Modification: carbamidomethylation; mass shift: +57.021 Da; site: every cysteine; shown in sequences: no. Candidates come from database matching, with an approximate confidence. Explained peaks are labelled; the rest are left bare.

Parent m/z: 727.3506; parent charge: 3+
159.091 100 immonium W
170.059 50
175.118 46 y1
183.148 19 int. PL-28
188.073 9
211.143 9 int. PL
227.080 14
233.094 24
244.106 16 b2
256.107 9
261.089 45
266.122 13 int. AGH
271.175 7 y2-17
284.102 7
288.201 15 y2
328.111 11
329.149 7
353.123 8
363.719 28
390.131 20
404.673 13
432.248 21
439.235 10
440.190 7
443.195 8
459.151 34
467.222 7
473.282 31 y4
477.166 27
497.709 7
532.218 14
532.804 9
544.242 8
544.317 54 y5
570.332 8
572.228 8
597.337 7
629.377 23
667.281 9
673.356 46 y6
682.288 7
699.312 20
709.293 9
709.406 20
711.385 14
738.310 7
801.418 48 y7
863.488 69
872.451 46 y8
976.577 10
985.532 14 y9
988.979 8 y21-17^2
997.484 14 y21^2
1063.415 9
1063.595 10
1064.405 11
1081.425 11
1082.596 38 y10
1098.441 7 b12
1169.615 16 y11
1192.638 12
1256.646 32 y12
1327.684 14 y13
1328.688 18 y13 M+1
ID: WGGSAEAGHASSPLAQEAGQLR
Chance of being right: 99%
PTMs: none
Intensity explained: 48%
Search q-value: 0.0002
Protein's organism: Nitrospira moscoviensis
Precursor neutral mass: 2179.030 Da
Apparently also in the isolation window: MEESIHPPMIIR, charge 2, m/z 726.87; its peaks: b2 261.089, b3 390.131, y5 629.377, y7 863.488, y9 1063.595, y10 1192.638

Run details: Material from Nitrospira moscoviensis was analysed. Conditions of this sample: run type: fraction series; strain: M-1; genome: NZ_CP011801.1; material: cells; medium: NOB mineral salts medium with nitrite; setting: membrane bioreactor, steady state; extract: soluble protein fraction, high pH reversed-phase fractionated; fraction: high pH fraction 5. Proteolysis was carried out with trypsin. Mass spectrometer: Q Exactive.